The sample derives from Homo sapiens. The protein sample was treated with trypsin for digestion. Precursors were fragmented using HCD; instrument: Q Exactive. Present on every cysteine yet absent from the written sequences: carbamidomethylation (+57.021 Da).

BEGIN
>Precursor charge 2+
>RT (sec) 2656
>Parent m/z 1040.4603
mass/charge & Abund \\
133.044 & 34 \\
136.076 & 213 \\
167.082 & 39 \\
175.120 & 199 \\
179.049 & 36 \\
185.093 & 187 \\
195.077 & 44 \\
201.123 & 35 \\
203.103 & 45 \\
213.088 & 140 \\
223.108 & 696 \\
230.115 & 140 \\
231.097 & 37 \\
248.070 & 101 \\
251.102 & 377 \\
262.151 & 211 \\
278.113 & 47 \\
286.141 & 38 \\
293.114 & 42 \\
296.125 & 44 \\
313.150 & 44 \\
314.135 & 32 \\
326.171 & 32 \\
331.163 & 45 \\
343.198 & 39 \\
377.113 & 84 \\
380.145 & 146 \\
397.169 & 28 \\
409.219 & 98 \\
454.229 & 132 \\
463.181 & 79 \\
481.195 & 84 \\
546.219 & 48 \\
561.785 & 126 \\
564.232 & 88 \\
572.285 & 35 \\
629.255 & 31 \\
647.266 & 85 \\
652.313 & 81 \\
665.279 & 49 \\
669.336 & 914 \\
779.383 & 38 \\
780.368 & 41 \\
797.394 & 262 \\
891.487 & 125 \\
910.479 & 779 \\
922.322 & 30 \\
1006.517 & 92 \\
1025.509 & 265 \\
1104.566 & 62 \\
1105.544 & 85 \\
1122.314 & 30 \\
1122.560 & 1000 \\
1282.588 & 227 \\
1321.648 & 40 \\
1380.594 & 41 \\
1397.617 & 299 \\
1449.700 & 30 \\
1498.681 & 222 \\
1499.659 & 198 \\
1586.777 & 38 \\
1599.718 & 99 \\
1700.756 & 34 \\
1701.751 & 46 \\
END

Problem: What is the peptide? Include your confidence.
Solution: SYETTTDCPN(deam)LQPYFSR [high]

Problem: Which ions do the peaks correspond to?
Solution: 133.044 = Imm-C(cam), 136.076 = Imm-Y, 175.120 = y1, 185.093 = PN(deam)-CO internal, 203.103 = TT internal, 213.088 = PN(deam) internal, 223.108 = a2, 231.097 = ET internal, 251.102 = b2, 262.151 = y2, 293.114 = YE internal, 326.171 = PN(deam)L internal, 377.113 = TDC internal, 380.145 = b3, 409.219 = y3, 454.229 = PN(deam)LQ internal, 463.181 = b4-H2O, 481.195 = b4, 561.785 = y9^2, 564.232 = b5-H2O, 572.285 = y4, 652.313 = y5-NH3, 665.279 = b6-H2O, 669.336 = y5, 779.383 = y6-H2O, 780.368 = y6-NH3, 797.394 = y6, 910.479 = y7, 1025.509 = y8, 1105.544 = y9-NH3, 1122.560 = y9, 1282.588 = y10, 1380.594 = y11-NH3, 1397.617 = y11, 1498.681 = y12, 1599.718 = y13, 1700.756 = y14, 1701.751 = y14 iso1

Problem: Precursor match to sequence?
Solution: The m/z calculates to 1040.4518, so the error is +8.1 ppm.

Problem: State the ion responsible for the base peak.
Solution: That's y9 at m/z 1122.560, in other words the last 9 residues (PNLQPYFSR), charge 1+.